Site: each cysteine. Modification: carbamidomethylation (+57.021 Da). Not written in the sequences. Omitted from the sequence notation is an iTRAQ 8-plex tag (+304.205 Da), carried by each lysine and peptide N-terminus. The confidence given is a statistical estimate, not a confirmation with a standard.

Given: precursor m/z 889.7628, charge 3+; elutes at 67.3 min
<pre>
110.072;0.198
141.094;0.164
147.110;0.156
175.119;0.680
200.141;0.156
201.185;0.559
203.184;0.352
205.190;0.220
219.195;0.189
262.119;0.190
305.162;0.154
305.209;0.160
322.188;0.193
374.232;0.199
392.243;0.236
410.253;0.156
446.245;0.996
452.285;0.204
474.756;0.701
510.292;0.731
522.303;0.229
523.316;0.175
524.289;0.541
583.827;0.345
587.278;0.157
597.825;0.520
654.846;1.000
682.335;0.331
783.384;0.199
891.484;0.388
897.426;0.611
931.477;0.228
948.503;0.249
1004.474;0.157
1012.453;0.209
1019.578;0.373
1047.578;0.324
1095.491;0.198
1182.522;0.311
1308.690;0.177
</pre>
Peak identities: 175.119 -> y1, 262.119 -> internal FN, 305.162 -> y2-NH3, 305.209 -> intact tag, 322.188 -> y2, 392.243 -> b1, 446.245 -> b5++, 474.756 -> b6++, 522.303 -> y4, 524.289 -> b7++, 597.825 -> b8++, 654.846 -> b9++, 682.335 -> y5, 783.384 -> y6, 891.484 -> b5, 897.426 -> y7, 931.477 -> b6-NH3, 948.503 -> b6, 1012.453 -> y8, 1019.578 -> a7, 1047.578 -> b7, 1095.491 -> y9-CH4SO, 1182.522 -> y10-CH4SO, 1308.690 -> b9
Best match: SVREDGVFNISM[Oxidation]DNTCSLFR
P(correct): 99%
PTMs: oxidation on M12; Formula: C105[13C]7H179N32[15N]O38S2; Theoretical neutral mass: 2666.2735 Da; Precursor mass error: -2.6 ppm; Share of listed intensity explained: 69%; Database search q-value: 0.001; Source protein: GMP synthase [glutamine-hydrolyzing] (Gmps, Q4V7C6); Location: 122-141

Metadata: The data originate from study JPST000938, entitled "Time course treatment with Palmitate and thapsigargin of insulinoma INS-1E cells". Source species: Rattus rattus. Recorded for this sample: material: INS-1E insulinoma cells; strain: INS-1E. Digestion enzyme: trypsin. Fragmentation was carried out by HCD, with LTQ Orbitrap Velos as the instrument.